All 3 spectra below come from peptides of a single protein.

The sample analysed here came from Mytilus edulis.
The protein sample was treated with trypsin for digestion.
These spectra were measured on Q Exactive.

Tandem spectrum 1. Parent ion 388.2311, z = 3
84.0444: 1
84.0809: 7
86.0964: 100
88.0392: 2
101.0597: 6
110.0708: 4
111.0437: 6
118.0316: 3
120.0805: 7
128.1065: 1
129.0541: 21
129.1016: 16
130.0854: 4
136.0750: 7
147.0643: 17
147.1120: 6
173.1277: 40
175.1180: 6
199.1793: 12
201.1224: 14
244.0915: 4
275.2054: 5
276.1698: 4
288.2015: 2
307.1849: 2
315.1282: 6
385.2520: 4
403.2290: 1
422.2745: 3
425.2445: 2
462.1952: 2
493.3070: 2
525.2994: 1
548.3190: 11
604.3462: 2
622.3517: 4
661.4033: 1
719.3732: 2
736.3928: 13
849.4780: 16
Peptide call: ISIINEAFKK 0.99
Peak annotations: 84.0444 (E-H2O immonium); 84.0809 (K-NH3 immonium); 86.0964 (L/I immonium); 120.0805 (F immonium); 129.1016 (y1-H2O); 130.0854 (y1-NH3); 147.1120 (y1); 173.1277 (a2); 201.1224 (b2); 244.0915 (internal-NE); 275.2054 (y2); 276.1698 (internal-FK); 315.1282 (internal-NEA); 422.2745 (y3); 425.2445 (y7++); 462.1952 (internal-NEAF); 493.3070 (y4); 525.2994 (y9++); 604.3462 (y5-H2O); 622.3517 (y5); 719.3732 (y6-NH3); 736.3928 (y6); 849.4780 (y7)

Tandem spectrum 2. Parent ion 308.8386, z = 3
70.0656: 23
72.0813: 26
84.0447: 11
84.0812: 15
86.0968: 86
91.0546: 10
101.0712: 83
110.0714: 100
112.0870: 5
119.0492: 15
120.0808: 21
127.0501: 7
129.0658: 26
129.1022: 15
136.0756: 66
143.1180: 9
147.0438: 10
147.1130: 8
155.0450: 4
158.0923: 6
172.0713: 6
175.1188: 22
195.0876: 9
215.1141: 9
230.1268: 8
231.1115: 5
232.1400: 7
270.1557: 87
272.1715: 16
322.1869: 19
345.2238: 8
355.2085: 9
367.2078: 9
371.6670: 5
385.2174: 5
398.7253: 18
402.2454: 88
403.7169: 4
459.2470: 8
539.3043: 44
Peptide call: GASGIHGIGR 0.99
Peak annotations: 86.0968 (L/I immonium); 101.0712 (a2); 110.0714 (H immonium); 112.0870 (R-NH3 immonium); 129.0658 (b2); 158.0923 (y1-NH3); 175.1188 (y1); 195.0876 (internal-HG); 215.1141 (y2-NH3); 232.1400 (y2); 270.1557 (y5++); 345.2238 (y3); 355.2085 (y7++); 385.2174 (y4-NH3); 398.7253 (y8++); 402.2454 (y4); 539.3043 (y5)

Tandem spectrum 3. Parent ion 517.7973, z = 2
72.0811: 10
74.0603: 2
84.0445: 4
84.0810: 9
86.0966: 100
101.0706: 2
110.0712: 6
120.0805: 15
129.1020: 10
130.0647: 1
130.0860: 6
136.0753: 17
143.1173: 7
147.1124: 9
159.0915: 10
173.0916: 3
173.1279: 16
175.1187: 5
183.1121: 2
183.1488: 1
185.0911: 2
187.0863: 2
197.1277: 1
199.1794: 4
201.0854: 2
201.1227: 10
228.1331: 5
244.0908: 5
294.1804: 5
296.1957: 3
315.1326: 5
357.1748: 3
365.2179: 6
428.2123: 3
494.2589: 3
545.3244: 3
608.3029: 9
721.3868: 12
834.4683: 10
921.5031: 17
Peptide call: ISIINEAFK 0.99
Peak annotations: 84.0445 (E-H2O immonium); 84.0810 (K-NH3 immonium); 86.0966 (L/I immonium); 120.0805 (F immonium); 129.1020 (y1-H2O); 130.0860 (y1-NH3); 147.1124 (y1); 173.0916 (internal-EA-CO); 173.1279 (a2); 183.1121 (b2-H2O); 201.0854 (internal-EA); 201.1227 (b2); 228.1331 (internal-IN); 244.0908 (internal-NE); 294.1804 (y2); 296.1957 (b3-H2O); 357.1748 (internal-INE); 365.2179 (y3); 428.2123 (internal-INEA); 494.2589 (y4); 608.3029 (y5); 721.3868 (y6); 834.4683 (y7); 921.5031 (y8)

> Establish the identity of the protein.
Crustacean calcium-binding protein 23,Calcyphosin,Calcyphosin-like protein (MEDL_16816, A0A8S3RAP9).

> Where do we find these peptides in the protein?
GASGIHGIGR (16-25), ISIINEAFK (92-100), ISIINEAFKK (92-101).

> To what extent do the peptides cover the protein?
20 of 186 residues, which is 11%.